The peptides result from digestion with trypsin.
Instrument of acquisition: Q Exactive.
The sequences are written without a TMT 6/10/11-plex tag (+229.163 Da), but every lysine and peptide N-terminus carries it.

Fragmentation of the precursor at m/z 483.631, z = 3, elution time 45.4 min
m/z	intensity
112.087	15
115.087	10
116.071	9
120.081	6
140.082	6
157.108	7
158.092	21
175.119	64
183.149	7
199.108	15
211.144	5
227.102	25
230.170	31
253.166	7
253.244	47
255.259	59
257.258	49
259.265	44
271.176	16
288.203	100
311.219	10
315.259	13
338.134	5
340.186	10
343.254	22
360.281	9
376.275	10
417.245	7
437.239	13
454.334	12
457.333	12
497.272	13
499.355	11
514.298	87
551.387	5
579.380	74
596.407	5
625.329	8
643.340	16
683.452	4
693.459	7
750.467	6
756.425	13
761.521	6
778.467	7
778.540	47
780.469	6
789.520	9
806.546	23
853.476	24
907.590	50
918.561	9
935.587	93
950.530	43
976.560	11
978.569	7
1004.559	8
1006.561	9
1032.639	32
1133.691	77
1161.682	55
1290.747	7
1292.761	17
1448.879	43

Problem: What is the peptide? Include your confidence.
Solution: {"IRPPLEPEIR": "99%"}

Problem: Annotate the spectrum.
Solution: y(1) 175.119, y(2) 288.203, y(3) 417.245, y(4) 514.298, y(5) 643.340, y(6) 756.425, y(7) 853.476, y(8) 950.530, b(1) 343.254, b(2) 499.355, b(3) 596.407, b(4) 693.459, b(5) 806.546, b(6) 935.587, b(7) 1032.639, b(8) 1161.682, y(1)-H2O 157.108, y(1)-NH3 158.092, y(2)-NH3 271.176, y(4)-NH3 497.272, y(5)-H2O 625.329, b(3)-NH3 579.380, b(5)-NH3 789.520, b(6)-NH3 918.561, a(1) 315.259, a(6) 907.590, a(8) 1133.691, p 1448.879, internal PL-CO 183.149, internal EP-CO 199.108, internal PL 211.144, internal EP 227.102, internal PLE 340.186, internal PPLE 437.239, imm R-NH3 112.087, cleaved tag 230.170

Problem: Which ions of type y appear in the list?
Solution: y1, y2, y3, y4, y5, y6, y7 and y8.